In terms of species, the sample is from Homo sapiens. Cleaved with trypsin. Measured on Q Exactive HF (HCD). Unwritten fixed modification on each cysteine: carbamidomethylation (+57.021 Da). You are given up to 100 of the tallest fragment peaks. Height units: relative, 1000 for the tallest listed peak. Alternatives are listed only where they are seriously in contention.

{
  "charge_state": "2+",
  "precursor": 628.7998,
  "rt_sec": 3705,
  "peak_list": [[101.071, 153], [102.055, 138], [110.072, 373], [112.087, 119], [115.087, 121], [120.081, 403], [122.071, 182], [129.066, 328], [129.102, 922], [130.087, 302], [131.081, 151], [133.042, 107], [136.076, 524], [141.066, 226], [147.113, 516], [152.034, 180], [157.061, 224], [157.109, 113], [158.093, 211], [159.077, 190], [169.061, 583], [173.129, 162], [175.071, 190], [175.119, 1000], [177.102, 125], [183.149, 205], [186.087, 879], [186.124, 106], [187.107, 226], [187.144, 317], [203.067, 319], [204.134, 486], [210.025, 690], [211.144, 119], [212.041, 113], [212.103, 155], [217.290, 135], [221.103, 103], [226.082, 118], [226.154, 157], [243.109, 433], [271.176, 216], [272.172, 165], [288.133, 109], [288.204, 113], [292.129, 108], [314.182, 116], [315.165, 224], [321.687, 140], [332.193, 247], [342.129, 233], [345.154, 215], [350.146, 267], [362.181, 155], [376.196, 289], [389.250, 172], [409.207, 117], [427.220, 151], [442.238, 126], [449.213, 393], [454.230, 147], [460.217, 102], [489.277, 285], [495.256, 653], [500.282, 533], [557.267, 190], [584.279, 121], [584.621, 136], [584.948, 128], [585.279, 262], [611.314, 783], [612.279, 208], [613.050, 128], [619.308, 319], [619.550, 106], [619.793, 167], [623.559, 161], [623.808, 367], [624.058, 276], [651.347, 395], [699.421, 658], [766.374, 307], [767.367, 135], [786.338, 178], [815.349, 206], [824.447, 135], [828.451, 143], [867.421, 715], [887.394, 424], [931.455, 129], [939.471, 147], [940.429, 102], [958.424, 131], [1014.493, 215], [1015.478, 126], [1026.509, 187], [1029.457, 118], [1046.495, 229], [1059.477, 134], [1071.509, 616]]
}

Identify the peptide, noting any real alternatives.
1. GQGFTDGVYQGK (confident)

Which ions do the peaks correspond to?
m/z 101.071: imm(Q)
m/z 120.081: imm(F)
m/z 129.102: y1-H2O+
m/z 130.087: y1-NH3+
m/z 136.076: imm(Y)
m/z 147.113: y1+
m/z 158.093: a2+
m/z 169.061: b2-NH3+
m/z 186.087: b2+
m/z 186.124: y2-H2O+
m/z 187.107: y2-NH3+
m/z 204.134: y2+
m/z 226.082: b3-NH3+
m/z 243.109: b3+
m/z 314.182: y3-H2O+
m/z 315.165: y3-NH3+
m/z 332.193: y3+
m/z 495.256: y4+
m/z 619.793: prec-H2O++
m/z 651.347: y6+
m/z 766.374: y7+
m/z 867.421: y8+
m/z 1014.493: y9+
m/z 1071.509: y10+
Another precursor seems to contribute: SDSGTYGCTATSNMGSYK/3 at m/z 629.59, with b2+ 203.067, y4+ 454.230, y8+ 887.394, y9+ 958.424, y10+ 1059.477